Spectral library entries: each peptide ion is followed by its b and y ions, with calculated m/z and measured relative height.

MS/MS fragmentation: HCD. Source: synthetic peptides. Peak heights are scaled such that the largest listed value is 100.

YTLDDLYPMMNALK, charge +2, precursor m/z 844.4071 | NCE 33
* 1080.558, Intensität 61 y9
* 967.474, Intensität 35 y8
* 804.411, Intensität 100 y7
* 707.358, Intensität 17 y6
* 265.118, Intensität 24 b2
* 260.197, Intensität 38 y2
* 147.113, Intensität 51 y1

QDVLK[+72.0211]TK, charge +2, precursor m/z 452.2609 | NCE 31
* 775.456, Intensität 17 y6
* 660.429, Intensität 41 y5
* 561.361, Intensität 58 y4
* 456.245, Intensität 5 b4
* 448.277, Intensität 100 y3
* 343.161, Intensität 11 b3
* 330.718, Intensität 3 y5^2
* 281.184, Intensität 12 y4^2
* 248.160, Intensität 35 y2
* 244.093, Intensität 18 b2
* 147.113, Intensität 55 y1

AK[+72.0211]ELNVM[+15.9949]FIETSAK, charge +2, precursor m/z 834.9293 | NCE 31
* 1397.698, Intensität 4 y12
* 1268.656, Intensität 18 y11
* 1155.571, Intensität 26 y10
* 1134.586, Intensität 3 b9
* 1041.529, Intensität 4 y9
* 942.460, Intensität 27 y8
* 795.425, Intensität 17 y7
* 727.398, Intensität 2 b6
* 648.356, Intensität 1 y6
* 535.272, Intensität 35 y5
* 521.268, Intensität 19 y9^2
* 406.230, Intensität 9 y4
* 401.203, Intensität 44 b3
* 305.182, Intensität 10 y3
* 272.160, Intensität 100 b2
* 218.150, Intensität 20 y2
* 147.113, Intensität 80 y1

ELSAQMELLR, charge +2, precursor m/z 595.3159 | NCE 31
* 1060.582, Intensität 2 y9
* 947.498, Intensität 100 y8
* 860.466, Intensität 23 y7
* 789.429, Intensität 54 y6
* 661.370, Intensität 51 y5
* 660.302, Intensität 1 b6
* 530.330, Intensität 33 y4
* 430.737, Intensität 1 y7^2
* 401.287, Intensität 17 y3
* 401.203, Intensität 44 b4
* 395.218, Intensität 3 y6^2
* 330.166, Intensität 13 b3
* 288.203, Intensität 9 y2
* 243.134, Intensität 25 b2
* 175.119, Intensität 37 y1

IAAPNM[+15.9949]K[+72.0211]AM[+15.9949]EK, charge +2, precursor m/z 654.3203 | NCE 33
* 1123.512, Intensität 11 y9
* 1052.475, Intensität 28 y8
* 955.422, Intensität 13 y7
* 841.379, Intensität 8 y6
* 694.344, Intensität 10 y5
* 562.260, Intensität 25 y9^2
* 526.741, Intensität 100 y8^2
* 494.228, Intensität 12 y4
* 478.215, Intensität 5 y7^2
* 423.191, Intensität 11 y3
* 276.155, Intensität 4 y2
* 256.166, Intensität 16 b3
* 185.128, Intensität 82 b2
* 147.113, Intensität 20 y1

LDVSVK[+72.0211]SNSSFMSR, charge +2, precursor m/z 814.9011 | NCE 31
* 1515.711, Intensität 2 y13
* 1400.684, Intensität 2 y12
* 1301.615, Intensität 50 y11
* 1214.583, Intensität 21 y10
* 1115.515, Intensität 100 y9
* 915.399, Intensität 88 y8
* 828.367, Intensität 33 y7
* 714.403, Intensität 6 b6
* 714.324, Intensität 5 y6
* 700.846, Intensität 3 y12^2
* 627.292, Intensität 10 y5
* 607.795, Intensität 4 y10^2
* 558.261, Intensität 19 y9^2
* 540.260, Intensität 14 y4
* 514.287, Intensität 6 b5
* 458.203, Intensität 4 y8^2
* 415.219, Intensität 16 b4
* 393.191, Intensität 11 y3
* 328.187, Intensität 23 b3
* 262.151, Intensität 13 y2
* 229.118, Intensität 54 b2
* 175.119, Intensität 84 y1

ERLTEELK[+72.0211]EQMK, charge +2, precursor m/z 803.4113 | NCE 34
* 1459.710, Intensität 17 b11
* 1328.669, Intensität 67 b10
* 1320.672, Intensität 20 y10
* 1207.588, Intensität 13 y9
* 1200.611, Intensität 83 b9
* 1071.568, Intensität 63 b8
* 871.452, Intensität 58 b7
* 758.368, Intensität 44 b6
* 735.371, Intensität 18 y5
* 730.359, Intensität 15 b11^2
* 536.288, Intensität 15 b8^2
* 535.254, Intensität 37 y4
* 406.212, Intensität 16 y3
* 278.153, Intensität 62 y2
* 147.113, Intensität 100 y1

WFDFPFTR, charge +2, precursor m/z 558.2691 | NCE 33
* 929.452, Intensität 47 y7
* 782.383, Intensität 78 y6
* 667.356, Intensität 100 y5
* 520.288, Intensität 73 y4
* 449.182, Intensität 7 b3
* 423.235, Intensität 4 y3
* 334.155, Intensität 5 b2
* 260.648, Intensität 4 y4^2
* 175.119, Intensität 16 y1

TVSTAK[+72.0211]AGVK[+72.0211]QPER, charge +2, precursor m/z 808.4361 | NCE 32
* 1415.749, Intensität 15 y12
* 1328.717, Intensität 11 y11
* 1227.669, Intensität 24 y10
* 1215.658, Intensität 16 b11
* 1156.632, Intensität 50 y9
* 956.516, Intensität 100 y8
* 885.479, Intensität 80 y7
* 828.457, Intensität 8 y6
* 788.415, Intensität 2 b8
* 729.389, Intensität 20 y5
* 578.820, Intensität 33 y9^2
* 529.273, Intensität 22 y4
* 460.240, Intensität 25 b5
* 444.245, Intensität 9 b9^2
* 401.214, Intensität 42 y3
* 389.203, Intensität 4 b4
* 288.155, Intensität 17 b3
* 201.123, Intensität 37 b2
* 175.119, Intensität 39 y1

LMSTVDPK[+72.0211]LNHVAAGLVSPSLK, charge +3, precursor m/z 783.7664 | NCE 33
* 1702.985, Intensität 4 y16
* 1405.816, Intensität 8 y14
* 1292.732, Intensität 16 y13
* 1178.689, Intensität 13 y12
* 1118.604, Intensität 6 y21^2
* 1053.084, Intensität 33 y20^2
* 1041.630, Intensität 20 y11
* 1009.568, Intensität 6 y19^2
* 959.044, Intensität 11 y18^2
* 942.562, Intensität 40 y10
* 909.993, Intensität 22 b17^2
* 909.510, Intensität 30 y17^2
* 871.525, Intensität 10 y9
* 851.996, Intensität 100 y16^2
* 803.470, Intensität 5 y15^2
* 800.488, Intensität 15 y8
* 743.466, Intensität 3 y7
* 703.412, Intensität 3 y14^2
* 630.382, Intensität 9 y6
* 531.314, Intensität 30 y5
* 444.282, Intensität 43 y4
* 347.229, Intensität 4 y3
* 332.164, Intensität 7 b3
* 260.197, Intensität 8 y2
* 245.132, Intensität 34 b2
* 147.113, Intensität 16 y1

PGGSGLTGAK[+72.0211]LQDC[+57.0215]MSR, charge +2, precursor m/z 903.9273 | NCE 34
* 707.835, Intensität 5 b14^2
* 570.288, Intensität 6 b7
* 469.241, Intensität 42 b6
* 356.156, Intensität 66 b5
* 299.135, Intensität 5 b4
* 212.103, Intensität 15 b3
* 175.119, Intensität 100 y1
* 155.081, Intensität 6 b2

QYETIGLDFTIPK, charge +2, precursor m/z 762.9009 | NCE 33
* 1396.736, Intensität 2 y12
* 1233.672, Intensität 12 y11
* 1104.630, Intensität 14 y10
* 1003.582, Intensität 12 y9
* 890.498, Intensität 46 y8
* 833.477, Intensität 6 y7
* 692.325, Intensität 6 b6
* 605.366, Intensität 9 y5
* 522.219, Intensität 3 b4
* 458.297, Intensität 4 y4
* 421.172, Intensität 12 b3
* 357.250, Intensität 9 y3
* 292.129, Intensität 10 b2
* 244.166, Intensität 100 y2
* 147.113, Intensität 18 y1

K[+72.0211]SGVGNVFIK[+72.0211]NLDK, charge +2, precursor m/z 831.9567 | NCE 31
* 1462.790, Intensität 16 y13
* 1401.774, Intensität 1 b12
* 1375.758, Intensität 33 y12
* 1318.737, Intensität 8 y11
* 1288.690, Intensität 1 b11
* 1219.668, Intensität 78 y10
* 1174.647, Intensität 1 b10
* 1162.647, Intensität 14 y9
* 1048.604, Intensität 23 y8
* 974.531, Intensität 6 b9
* 949.535, Intensität 80 y7
* 861.446, Intensität 7 b8
* 802.467, Intensität 53 y6
* 714.378, Intensität 23 b7
* 689.383, Intensität 73 y5
* 615.310, Intensität 16 b6
* 610.338, Intensität 1 y10^2
* 581.827, Intensität 1 y9^2
* 501.267, Intensität 8 b5
* 489.267, Intensität 50 y4
* 487.769, Intensität 2 b9^2
* 475.271, Intensität 2 y7^2
* 444.245, Intensität 40 b4
* 431.227, Intensität 2 b8^2
* 375.224, Intensität 20 y3
* 345.177, Intensität 100 b3
* 288.155, Intensität 77 b2
* 262.140, Intensität 30 y2
* 147.113, Intensität 20 y1

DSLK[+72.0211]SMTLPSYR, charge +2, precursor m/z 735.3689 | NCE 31
* 1154.587, Intensität 19 y9
* 1045.523, Intensität 1 b9
* 954.471, Intensität 100 y8
* 948.471, Intensität 1 b8
* 867.439, Intensität 32 y7
* 835.387, Intensität 1 b7
* 736.399, Intensität 69 y6
* 635.351, Intensität 22 y5
* 603.298, Intensität 3 b5
* 577.797, Intensität 5 y9^2
* 523.265, Intensität 21 b9^2
* 522.267, Intensität 81 y4
* 516.266, Intensität 11 b4
* 434.223, Intensität 1 y7^2
* 425.214, Intensität 4 y3
* 418.197, Intensität 2 b7^2
* 338.182, Intensität 5 y2
* 316.150, Intensität 14 b3
* 203.066, Intensität 8 b2
* 175.119, Intensität 24 y1